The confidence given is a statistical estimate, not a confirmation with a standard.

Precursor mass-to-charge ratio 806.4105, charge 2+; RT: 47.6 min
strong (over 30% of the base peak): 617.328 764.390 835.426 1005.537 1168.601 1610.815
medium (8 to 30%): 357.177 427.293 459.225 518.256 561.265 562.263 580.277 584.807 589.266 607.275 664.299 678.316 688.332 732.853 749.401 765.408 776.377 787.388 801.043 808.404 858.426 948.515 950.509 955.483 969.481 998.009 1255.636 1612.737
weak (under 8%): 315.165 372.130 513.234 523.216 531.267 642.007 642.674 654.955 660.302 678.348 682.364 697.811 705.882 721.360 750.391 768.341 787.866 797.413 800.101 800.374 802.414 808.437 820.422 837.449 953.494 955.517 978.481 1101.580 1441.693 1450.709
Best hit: GLADSYGLAFVDANAK
Reliability: 99%
Modified residues: none | Elemental formula: C72H110N18O24 | Matched intensity: 50% | Observed mass: 1610.806 Da
Peak assignments:
1005.537 y(10)
835.426 y(8)
764.390 y(7)
617.328 y(6)
1168.601 y(11)
948.515 y(9)
518.256 y(5)
1255.636 y(12)
607.275 b(6)
589.266 b(6)-H2O
664.299 b(7)
357.177 b(4)
584.807 y(11)^2
721.360 y(14)^2
315.165 y(3)-NH3
797.413 precursor-H2O^2
1441.693 y(14)

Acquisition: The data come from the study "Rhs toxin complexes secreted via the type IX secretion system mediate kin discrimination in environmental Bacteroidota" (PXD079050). The sample derives from Chryseobacterium nematophagum. The sample: material: culture supernatant (secreted proteins); genotype: wild type; time: overnight culture; extract: TCA precipitation. The protease here was trypsin. Note that the instrument was timsTOF HT.